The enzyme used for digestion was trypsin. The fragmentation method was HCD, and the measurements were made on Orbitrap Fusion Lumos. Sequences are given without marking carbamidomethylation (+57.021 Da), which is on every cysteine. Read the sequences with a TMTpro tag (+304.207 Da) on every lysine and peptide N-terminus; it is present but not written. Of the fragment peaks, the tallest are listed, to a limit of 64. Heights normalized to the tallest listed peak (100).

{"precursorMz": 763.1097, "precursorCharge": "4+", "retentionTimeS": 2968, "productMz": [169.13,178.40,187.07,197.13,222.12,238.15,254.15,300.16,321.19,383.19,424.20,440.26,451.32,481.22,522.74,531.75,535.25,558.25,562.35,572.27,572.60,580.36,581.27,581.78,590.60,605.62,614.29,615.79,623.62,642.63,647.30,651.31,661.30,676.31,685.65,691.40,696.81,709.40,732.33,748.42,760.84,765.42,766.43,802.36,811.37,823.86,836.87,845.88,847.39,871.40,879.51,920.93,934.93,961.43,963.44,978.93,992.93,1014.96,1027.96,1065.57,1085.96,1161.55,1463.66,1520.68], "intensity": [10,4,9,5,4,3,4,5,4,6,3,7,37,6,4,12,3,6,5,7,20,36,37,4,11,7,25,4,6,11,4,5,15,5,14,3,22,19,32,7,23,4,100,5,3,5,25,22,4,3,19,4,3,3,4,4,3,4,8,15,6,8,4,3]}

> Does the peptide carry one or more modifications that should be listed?
Yes (oxidation on M2 and phosphorylation on S13).

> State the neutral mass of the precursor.
3048.410 Da; that is (m/z − 1.00728) times 4.

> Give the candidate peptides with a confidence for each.
- EM(+15.99)EHNTVCAAGTS(+79.97)PVGEIGEEK (85%)
- EM(+15.99)EHNTVCAAGT(+79.97)SPVGEIGEEK (10%)
These differ only in where the modification sits.

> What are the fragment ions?
- y1, 451.32
- y2, 580.36
- y3, 709.40
- y4, 766.43
- y5, 879.51
- y5^2, 440.26
- y7, 1065.57
- b4, 847.39
- b4^2, 424.20
- b5, 961.43
- b5^2, 481.22
- b6^2, 531.75
- b7, 1161.55
- b8^2, 661.30
- b9^2, 696.81
- b10, 1463.66
- b10^2, 732.33
- b11, 1520.68
- b11^2, 760.84
- b12^2, 811.37
- b15^2, 992.93
- b17^2, 1085.96
- y2-18, 562.35
- y3-18, 691.40
- y4-18, 748.42
- b6-18^2, 522.74
- b7-18^2, 572.27
- b12-18^2, 802.36
- b13-98^2, 845.88
- int PV-28, 169.13
- int GE, 187.07
- int PV, 197.13
- int PVG, 254.15
- int GEI, 300.16
- int PVGE, 383.19